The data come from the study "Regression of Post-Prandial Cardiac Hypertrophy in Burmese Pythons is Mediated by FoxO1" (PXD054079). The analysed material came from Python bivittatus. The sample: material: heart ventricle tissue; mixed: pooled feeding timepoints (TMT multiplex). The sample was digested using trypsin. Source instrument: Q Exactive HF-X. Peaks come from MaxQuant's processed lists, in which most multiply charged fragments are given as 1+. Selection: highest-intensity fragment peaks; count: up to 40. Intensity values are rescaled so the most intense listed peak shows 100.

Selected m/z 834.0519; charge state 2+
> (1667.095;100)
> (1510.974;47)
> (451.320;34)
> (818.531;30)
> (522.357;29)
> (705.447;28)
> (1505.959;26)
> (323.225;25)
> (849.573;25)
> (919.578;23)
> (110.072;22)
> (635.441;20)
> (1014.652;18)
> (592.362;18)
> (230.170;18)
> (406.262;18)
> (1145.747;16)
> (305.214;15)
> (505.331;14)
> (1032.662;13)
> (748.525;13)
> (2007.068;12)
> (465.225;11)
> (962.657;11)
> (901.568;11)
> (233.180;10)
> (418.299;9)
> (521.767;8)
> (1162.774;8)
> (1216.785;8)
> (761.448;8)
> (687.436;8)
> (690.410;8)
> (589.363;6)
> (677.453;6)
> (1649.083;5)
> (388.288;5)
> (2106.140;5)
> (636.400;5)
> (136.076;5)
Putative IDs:
  [TMTpro]-TVSLITLLAK[TMTpro] | 0.99
Mods: a TMTpro tag on the N-terminus and a TMTpro tag on K10
Elemental formula: C65[13C]14H141N13[15N]4O20
Calculated monoisotopic mass: 1666.0890 Da
Mass error: +0.2 ppm
Matched intensity: 66%
Cleavages seen: 9 of 9
From protein: Endoplasmic reticulum transmembrane protein (LOC103060438, A0A9F5MQR7)
Residues: 120-129
Organism: Python bivittatus
Measured neutral mass: 1666.089 Da
Labelled peaks: tag ion 305.214 | b1 406.262 | y1 451.320 | b2 505.331 | y2 522.357 | b3 592.362 | y3 635.441 | a4 677.453 | b4-H2O 687.436 | b4 705.447 | y4 748.525 | b5 818.531 | y5 849.573 | b6-H2O 901.568 | b6 919.578 | y6 962.657 | b7-H2O 1014.652 | b7 1032.662 | b8 1145.747 | y8 1162.774 | b9 1216.785 | precursor 1667.095